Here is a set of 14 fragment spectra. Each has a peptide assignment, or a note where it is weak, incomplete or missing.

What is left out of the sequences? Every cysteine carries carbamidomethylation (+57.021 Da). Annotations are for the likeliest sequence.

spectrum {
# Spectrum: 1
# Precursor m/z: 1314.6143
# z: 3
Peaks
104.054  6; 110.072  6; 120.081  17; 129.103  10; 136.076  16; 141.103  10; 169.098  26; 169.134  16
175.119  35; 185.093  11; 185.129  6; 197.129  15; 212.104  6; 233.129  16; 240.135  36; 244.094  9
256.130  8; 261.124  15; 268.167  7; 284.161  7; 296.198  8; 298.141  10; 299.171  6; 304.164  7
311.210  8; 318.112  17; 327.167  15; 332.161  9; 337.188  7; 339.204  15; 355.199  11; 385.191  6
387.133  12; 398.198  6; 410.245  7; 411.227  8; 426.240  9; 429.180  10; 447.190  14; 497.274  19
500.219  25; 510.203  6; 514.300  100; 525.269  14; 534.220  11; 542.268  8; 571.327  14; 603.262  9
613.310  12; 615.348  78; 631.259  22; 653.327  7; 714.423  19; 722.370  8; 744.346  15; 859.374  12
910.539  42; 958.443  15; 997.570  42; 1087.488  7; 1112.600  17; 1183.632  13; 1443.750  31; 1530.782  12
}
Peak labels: -
Top hit: not identified

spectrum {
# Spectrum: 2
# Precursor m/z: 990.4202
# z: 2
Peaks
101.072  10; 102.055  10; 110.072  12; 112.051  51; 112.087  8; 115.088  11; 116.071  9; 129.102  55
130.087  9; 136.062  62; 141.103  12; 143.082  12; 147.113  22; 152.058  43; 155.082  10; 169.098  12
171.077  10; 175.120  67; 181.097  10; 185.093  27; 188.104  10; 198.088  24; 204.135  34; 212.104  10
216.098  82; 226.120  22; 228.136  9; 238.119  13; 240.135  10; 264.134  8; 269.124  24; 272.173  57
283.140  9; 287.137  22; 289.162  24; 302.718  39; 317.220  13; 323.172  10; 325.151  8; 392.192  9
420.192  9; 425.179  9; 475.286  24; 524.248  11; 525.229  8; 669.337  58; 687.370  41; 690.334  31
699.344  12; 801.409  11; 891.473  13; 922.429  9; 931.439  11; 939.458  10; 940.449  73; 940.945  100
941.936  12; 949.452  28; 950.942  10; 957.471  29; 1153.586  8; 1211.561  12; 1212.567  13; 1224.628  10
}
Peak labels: y1 = 147.113, y2 = 204.135, y3 = 317.220, y5 = 475.286, y7 = 687.370, y8 = 801.409, b2 = 216.098, b3 = 287.137, y1-H2O = 129.102, y1-NH3 = 130.087, y10-H3PO4 = 957.471, b2-H2O = 198.088, b3-H2O = 269.124, a2 = 188.104
Top hit: NTASS(ph)VATLS(ph)SNPDGTLGK
Confidence: very weak, 30%
Alternatives: NTAS(ph)SVATLS(ph)SNPDGTLGK (very weak, 20%); NTASS(ph)VATLSS(ph)NPDGTLGK (very weak, 15%); NTAS(ph)SVATLSS(ph)NPDGTLGK (very weak, 10%)

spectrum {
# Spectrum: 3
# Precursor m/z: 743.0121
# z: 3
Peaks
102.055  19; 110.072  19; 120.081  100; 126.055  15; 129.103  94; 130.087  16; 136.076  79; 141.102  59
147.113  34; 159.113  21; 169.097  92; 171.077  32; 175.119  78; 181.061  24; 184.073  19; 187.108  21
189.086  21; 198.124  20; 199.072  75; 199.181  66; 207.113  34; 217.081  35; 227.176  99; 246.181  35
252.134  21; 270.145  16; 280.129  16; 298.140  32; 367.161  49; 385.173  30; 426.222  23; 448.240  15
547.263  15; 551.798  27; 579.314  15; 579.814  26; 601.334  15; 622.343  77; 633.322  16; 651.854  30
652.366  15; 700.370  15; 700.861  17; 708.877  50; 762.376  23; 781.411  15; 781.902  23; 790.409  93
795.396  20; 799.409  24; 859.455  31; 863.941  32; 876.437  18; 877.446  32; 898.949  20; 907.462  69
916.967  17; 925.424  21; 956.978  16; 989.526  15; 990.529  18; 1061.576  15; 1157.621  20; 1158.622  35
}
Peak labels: y1 = 175.119, y4 = 426.222, y6 = 622.343, b2 = 217.081, y9-H3PO4 = 859.455, y11-H3PO4++ = 551.798, y12-H3PO4++ = 601.334, y13-H3PO4++ = 651.854, y14-H3PO4++ = 708.877, y15-H3PO4++ = 790.409, y16-H3PO4++ = 863.941, y17-H3PO4++ = 907.462, b2-H2O = 199.072, b3-H2O = 298.140, b4-H2O = 385.173, a1 = 102.055, a2 = 189.086, int(PA-CO) = 141.102, int(SV-CO) = 159.113, int(PA) = 169.097, int(SV) = 187.108, imm H = 110.072, imm F = 120.081, imm Y = 136.076, y13-H3PO4++ isotope = 652.366
Top hit: ESVSFYNTVSRPAS(ph)PVGGHR
Confidence: strong, 95%
Alternatives: ESVSFYNTVS(ph)RPASPVGGHR (very weak, 5%)
Precursor error: -3.3 ppm

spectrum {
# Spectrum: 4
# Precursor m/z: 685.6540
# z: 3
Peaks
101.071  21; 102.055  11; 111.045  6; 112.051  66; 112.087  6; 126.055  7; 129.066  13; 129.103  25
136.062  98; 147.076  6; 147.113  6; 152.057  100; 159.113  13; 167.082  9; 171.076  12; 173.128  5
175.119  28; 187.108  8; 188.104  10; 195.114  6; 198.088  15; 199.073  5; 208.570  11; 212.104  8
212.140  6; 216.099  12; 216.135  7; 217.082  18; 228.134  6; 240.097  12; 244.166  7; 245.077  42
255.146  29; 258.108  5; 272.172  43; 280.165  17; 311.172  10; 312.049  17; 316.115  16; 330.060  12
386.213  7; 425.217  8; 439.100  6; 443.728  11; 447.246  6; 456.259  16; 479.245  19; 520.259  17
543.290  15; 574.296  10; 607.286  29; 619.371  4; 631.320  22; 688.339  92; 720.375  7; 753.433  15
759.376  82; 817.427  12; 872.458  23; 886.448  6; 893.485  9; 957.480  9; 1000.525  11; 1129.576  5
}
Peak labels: y1 = 175.119, y2 = 272.172, y3 = 386.213, y5 = 574.296, y6 = 631.320, y7 = 688.339, y8 = 759.376, y9 = 872.458, y10 = 1000.525, y11 = 1129.576, b2 = 216.099, y2-NH3 = 255.146, b2-H2O = 198.088, b2-NH3 = 199.073, b3-H2O = 311.172, b4-H2O = 425.217, b9-H3PO4 = 957.480, b9-H3PO4++ = 479.245, a1 = 101.071, a2 = 188.104, imm E = 102.055, imm R-NH3 = 112.087
Top hit: QSINS(ph)TSKEQLAGGSTNPR
Confidence: weak, 50%
Alternatives: QSINSTS(ph)KEQLAGGSTNPR (very weak, 25%); QSINST(ph)SKEQLAGGSTNPR (very weak, 20%)

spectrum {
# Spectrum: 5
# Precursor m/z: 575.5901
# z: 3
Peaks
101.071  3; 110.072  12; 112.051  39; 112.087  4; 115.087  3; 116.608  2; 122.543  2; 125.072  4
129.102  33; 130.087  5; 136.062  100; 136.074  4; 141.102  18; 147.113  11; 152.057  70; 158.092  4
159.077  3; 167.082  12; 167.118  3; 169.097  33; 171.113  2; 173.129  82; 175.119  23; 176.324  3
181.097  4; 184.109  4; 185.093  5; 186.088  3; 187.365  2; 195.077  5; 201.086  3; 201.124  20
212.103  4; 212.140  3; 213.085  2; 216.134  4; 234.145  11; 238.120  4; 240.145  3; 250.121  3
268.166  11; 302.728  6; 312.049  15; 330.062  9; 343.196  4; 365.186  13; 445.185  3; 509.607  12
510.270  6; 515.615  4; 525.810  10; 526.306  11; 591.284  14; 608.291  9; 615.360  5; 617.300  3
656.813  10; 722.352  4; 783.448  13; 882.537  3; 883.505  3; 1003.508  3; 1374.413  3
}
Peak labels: y1 = 147.113, y2 = 234.145, y3 = 365.186, y5 = 591.284, b2 = 201.124, y1-H2O = 129.102, y1-NH3 = 130.087, y2-H2O = 216.134, y11-H3PO4++ = 608.291, y12-H3PO4++ = 656.813, a2 = 173.129, imm Q = 101.071
Top hit: SLNPPDSKQS(ph)PEMSK
Confidence: strong, 90%
Alternatives: SLNPPDS(ph)KQSPEMSK (very weak, 5%)
Precursor error: -0.2 ppm

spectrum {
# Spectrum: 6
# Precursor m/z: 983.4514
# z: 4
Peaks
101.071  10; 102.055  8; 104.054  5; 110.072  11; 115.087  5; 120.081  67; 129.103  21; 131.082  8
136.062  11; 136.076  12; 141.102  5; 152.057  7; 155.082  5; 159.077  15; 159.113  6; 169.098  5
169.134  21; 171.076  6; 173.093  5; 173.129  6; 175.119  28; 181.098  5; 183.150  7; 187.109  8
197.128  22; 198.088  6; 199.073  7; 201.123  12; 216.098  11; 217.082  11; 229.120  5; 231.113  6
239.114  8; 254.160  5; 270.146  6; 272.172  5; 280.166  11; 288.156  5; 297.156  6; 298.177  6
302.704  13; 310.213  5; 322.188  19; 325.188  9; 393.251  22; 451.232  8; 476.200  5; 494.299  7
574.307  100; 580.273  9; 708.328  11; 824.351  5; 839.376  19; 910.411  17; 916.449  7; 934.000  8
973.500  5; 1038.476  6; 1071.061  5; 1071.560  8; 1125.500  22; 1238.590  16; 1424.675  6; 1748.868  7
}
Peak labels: -
Top hit: no peptide assigned

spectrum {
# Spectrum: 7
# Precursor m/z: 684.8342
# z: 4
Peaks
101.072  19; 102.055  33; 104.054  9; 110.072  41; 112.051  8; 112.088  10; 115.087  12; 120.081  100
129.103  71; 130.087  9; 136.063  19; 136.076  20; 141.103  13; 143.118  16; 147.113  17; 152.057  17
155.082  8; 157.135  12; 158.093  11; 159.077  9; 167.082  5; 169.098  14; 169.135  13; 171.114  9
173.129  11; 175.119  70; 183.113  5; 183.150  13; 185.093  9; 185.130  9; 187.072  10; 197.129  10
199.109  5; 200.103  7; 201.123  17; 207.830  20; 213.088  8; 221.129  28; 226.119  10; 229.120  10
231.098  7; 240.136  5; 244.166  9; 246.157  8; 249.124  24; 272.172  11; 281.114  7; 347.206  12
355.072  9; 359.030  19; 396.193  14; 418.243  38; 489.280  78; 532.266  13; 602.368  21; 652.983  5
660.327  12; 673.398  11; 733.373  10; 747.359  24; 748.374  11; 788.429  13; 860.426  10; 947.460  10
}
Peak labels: -
Top hit: not identified

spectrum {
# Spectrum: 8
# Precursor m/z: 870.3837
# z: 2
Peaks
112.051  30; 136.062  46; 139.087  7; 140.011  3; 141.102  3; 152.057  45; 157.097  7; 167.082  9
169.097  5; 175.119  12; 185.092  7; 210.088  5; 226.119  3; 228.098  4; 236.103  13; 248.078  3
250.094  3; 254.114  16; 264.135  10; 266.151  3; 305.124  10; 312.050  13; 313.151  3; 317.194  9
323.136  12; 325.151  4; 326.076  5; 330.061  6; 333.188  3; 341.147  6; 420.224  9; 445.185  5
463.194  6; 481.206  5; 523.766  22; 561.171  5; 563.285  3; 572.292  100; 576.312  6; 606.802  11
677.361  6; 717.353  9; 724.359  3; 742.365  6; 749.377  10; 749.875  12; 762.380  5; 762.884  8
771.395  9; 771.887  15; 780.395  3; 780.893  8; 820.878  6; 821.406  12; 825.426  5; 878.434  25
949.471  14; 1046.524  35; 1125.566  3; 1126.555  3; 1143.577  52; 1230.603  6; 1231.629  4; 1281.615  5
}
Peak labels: y1 = 175.119, y3 = 333.188, y4 = 420.224, y6 = 576.312, y7 = 677.361, y9 = 821.406, y10 = 878.434, y11 = 949.471, y12 = 1046.524, y12++ = 523.766, y13 = 1143.577, y13++ = 572.292, y14 = 1230.603, b3 = 326.076, y13-H2O = 1125.566, y13-NH3 = 1126.555, y13-H2O++ = 563.285, y14-H2O++ = 606.802, y17-H3PO4++ = 742.365, b3-H3PO4 = 228.098, b4-H3PO4 = 325.151, int(PA-CO) = 141.102, int(GV) = 157.097, int(PS-H2O) = 167.082, int(PA) = 169.097, int(PS) = 185.092, int(PAG) = 226.119, int(PPA) = 266.151
Top hit: ASS(ph)PSSPPAGGSTGVSSAR
Confidence: strong, 90%
Alternatives: none
Precursor error: +0.3 ppm

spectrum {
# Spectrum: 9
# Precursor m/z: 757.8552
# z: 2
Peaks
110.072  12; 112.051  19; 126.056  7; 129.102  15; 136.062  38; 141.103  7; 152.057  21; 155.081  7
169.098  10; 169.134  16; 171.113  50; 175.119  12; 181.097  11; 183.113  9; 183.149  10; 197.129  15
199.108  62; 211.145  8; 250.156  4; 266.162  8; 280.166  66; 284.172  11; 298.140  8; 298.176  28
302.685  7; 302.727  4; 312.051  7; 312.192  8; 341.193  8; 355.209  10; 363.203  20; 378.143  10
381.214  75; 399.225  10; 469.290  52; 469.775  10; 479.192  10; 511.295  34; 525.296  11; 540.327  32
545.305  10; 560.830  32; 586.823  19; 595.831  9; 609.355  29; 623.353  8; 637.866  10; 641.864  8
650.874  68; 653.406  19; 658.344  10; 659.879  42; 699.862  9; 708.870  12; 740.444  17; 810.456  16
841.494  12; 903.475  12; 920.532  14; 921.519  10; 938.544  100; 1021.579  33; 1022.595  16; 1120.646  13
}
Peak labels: b2 = 199.108, b3 = 298.176, b4 = 479.192, y1-H2O = 129.102, y4-H3PO4 = 469.290, y5-H3PO4 = 540.327, y6-H3PO4 = 653.406, y7-H3PO4 = 740.444, y8-H3PO4 = 841.494, y9-H3PO4 = 938.544, y9-H3PO4++ = 469.775, y12-H3PO4++ = 658.344, b2-H2O = 181.097, b3-H2O = 280.166, b4-H3PO4 = 381.214, a2 = 171.113, precursor-H3PO4++ = 708.870, int(AP-CO) = 141.103, int(AP) = 169.098, int(PV-CO) = 169.134, int(PV) = 197.129, int(PVT(ph)) = 378.143, int(PTSI) = 399.225
Top hit: TPVT(ph)PTSIAPS(ph)RK
Confidence: very strong, 98%
Alternatives: none
Precursor error: +1.0 ppm

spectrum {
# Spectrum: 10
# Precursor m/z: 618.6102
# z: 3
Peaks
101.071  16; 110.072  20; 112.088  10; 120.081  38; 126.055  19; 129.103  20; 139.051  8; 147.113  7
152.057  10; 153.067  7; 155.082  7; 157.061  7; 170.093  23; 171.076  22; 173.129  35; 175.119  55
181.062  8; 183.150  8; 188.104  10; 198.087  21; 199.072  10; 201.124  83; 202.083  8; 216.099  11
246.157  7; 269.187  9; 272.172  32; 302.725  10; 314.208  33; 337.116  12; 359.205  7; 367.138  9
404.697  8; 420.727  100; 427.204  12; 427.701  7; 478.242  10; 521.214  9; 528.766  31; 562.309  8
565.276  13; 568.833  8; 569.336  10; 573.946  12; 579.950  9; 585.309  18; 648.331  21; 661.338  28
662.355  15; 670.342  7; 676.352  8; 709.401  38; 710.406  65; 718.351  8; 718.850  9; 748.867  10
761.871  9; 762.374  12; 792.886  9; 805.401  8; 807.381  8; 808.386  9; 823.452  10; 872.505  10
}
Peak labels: y1 = 175.119, y6++ = 420.727, y7++ = 478.242, y8++ = 528.766, y9++ = 585.309, b2 = 216.099, y4-NH3 = 562.309, y5-NH3 = 676.352, y11-H3PO4++ = 670.342, b2-H2O = 198.087, b2-NH3 = 199.072, a1 = 101.071, a2 = 188.104, imm R-NH3 = 112.088, imm F = 120.081
Top hit: QSSNT(ph)SLTDFNTFRR
Confidence: weak, 55%
Alternatives: QSSNTS(ph)LTDFNTFRR (very weak, 35%); QSS(ph)NTSLTDFNTFRR (very weak, 10%)

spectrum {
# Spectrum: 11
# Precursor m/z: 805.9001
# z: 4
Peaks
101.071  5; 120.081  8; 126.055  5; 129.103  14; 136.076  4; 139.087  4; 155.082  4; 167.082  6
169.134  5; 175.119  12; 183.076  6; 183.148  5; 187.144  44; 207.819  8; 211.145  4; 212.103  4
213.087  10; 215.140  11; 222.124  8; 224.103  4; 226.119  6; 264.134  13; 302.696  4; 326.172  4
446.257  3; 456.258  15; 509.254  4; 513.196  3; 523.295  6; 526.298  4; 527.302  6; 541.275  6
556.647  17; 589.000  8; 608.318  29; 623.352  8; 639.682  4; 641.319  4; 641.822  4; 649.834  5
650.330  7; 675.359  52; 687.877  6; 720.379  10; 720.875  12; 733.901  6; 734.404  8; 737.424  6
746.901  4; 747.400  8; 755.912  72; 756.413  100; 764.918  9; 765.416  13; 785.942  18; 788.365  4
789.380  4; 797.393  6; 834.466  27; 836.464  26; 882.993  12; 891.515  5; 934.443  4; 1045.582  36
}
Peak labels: -
Top hit: no reliable match

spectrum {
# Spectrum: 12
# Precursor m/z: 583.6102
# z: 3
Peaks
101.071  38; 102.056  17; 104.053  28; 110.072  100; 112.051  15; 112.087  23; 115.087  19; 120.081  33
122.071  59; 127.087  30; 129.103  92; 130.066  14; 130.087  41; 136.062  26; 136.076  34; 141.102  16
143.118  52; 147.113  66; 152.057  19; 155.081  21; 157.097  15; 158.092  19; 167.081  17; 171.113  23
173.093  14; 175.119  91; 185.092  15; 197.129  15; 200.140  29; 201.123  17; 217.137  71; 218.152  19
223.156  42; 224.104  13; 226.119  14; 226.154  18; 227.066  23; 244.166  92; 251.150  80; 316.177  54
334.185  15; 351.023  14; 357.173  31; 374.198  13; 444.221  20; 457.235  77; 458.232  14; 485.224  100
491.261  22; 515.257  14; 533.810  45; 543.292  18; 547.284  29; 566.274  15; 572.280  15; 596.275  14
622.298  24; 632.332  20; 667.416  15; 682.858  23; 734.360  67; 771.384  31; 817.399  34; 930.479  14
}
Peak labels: -
Top hit: no confident match

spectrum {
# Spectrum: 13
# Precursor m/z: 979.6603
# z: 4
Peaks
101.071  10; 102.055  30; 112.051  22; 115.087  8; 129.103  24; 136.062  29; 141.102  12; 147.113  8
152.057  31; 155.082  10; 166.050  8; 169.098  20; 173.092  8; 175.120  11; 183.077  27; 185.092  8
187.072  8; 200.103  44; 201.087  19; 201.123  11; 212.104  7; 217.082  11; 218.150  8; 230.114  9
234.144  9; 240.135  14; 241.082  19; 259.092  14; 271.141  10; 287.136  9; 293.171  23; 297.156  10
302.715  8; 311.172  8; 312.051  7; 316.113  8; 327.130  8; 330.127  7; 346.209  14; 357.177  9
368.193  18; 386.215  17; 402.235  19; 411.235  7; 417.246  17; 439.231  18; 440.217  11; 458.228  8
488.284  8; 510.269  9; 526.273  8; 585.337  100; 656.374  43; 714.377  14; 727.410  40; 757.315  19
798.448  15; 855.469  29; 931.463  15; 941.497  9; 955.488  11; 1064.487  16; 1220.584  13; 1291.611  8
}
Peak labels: -
Top hit: not identified

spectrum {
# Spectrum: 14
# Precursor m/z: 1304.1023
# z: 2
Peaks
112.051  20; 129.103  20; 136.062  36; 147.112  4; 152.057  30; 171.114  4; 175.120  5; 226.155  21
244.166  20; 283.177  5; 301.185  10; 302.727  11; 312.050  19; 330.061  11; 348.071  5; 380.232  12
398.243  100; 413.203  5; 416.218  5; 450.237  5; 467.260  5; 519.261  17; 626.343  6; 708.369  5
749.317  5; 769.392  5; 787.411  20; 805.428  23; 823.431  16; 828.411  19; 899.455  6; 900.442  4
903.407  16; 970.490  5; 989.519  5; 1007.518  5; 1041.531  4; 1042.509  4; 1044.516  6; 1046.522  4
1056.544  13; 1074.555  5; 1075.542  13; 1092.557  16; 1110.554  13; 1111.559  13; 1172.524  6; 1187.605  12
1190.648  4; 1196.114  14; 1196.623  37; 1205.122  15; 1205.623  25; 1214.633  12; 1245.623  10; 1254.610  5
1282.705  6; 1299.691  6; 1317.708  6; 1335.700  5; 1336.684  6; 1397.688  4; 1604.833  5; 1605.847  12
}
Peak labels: -
Top hit: no confident match

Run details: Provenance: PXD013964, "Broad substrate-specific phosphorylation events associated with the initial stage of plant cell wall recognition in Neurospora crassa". Organism(s): Neurospora crassa. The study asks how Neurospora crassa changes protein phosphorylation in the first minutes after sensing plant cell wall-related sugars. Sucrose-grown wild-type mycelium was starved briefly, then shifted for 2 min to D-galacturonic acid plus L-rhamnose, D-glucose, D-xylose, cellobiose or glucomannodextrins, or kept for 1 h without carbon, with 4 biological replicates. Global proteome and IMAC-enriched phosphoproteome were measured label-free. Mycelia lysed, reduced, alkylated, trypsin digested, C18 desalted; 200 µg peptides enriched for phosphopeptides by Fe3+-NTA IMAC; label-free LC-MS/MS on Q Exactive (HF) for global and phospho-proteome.